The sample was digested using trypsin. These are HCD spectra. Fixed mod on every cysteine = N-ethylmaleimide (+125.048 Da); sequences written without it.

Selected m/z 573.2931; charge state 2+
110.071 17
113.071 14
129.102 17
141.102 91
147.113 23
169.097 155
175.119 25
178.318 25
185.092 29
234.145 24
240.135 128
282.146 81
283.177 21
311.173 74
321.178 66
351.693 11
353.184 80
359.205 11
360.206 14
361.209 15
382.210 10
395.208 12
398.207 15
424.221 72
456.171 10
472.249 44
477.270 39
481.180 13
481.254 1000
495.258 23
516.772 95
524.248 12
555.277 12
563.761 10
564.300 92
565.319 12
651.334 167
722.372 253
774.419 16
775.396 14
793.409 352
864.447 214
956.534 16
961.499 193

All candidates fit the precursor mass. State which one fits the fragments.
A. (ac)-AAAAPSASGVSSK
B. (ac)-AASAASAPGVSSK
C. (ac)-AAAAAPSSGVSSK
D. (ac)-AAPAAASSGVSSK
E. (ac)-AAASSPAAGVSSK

(ac)-AAPAAASSGVSSK, choice D. The b and y ion matches total 11 for A, 8 for B, 12 for C, 17 for D and 8 for E.

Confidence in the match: firm, 99%
Annotation:
y1+ +K: 147.11
y2+ +S: 234.15
y3+ +S: 321.18
y5+ +GV: 477.27
y6+ +S: 564.30
y7+ +S: 651.33
y8+ +A: 722.37
y9+ +A: 793.41
y10+ +A: 864.45
y11+ +P: 961.50
y11++: 481.25
y12++ +A: 516.77
b2+ +(ac)-AA: 185.09
b3+ +P: 282.15
b4+ +A: 353.18
b5+ +A: 424.22
b6+ +A: 495.26
y1-H2O+: 129.10
y9-H2O+: 775.40
y11-H2O++: 472.25
internal AP-CO: 141.10
internal AP: 169.10
internal APA: 240.14
internal APAA: 311.17
internal PAAAS: 398.21